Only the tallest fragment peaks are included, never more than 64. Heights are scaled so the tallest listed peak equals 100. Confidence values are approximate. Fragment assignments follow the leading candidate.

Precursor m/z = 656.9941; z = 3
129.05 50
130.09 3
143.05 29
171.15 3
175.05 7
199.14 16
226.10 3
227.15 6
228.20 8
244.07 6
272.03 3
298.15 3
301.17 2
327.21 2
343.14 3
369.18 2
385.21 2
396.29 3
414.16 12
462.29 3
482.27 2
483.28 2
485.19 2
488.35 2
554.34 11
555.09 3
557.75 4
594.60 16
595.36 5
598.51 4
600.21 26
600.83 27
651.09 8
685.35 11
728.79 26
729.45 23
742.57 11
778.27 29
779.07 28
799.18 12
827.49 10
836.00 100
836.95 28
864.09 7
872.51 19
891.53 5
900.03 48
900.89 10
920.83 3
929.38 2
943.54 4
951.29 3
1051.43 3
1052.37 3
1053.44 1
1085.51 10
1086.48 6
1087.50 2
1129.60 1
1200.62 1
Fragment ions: 175.05 -> y1 | 369.18 -> y3 | 951.29 -> y8 | 554.34 -> y9^2+ | 685.35 -> y11^2+ | 728.79 -> y12^2+ | 778.27 -> y13^2+ | 836.00 -> y14^2+ | 557.75 -> y14^3+ | 900.03 -> y15^2+ | 171.15 -> b2 | 414.16 -> b4 | 600.21 -> b6 | 396.29 -> b4-H2O | 143.05 -> a2 | 651.09 -> p-H2O^3+
Possible sequences:
1. GIKDVSFDRSGFQYHGR, 99%
Modified residues: none
Formula: C87H129N27O26
Monoisotopic mass: 1967.9602 Da
Share of listed intensity explained: 47%
Cleavages seen: 9 of 16
Observed mass: 1967.960 Da
Order not shown by the fragments: G1-I2, F7-D8, S10-Y14, H15-G16

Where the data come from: Protein cleavage by trypsin. Recorded with HCD fragmentation (instrument: Orbitrap Fusion). Fragments were measured at unit resolution, so match them within 0.5 m/z.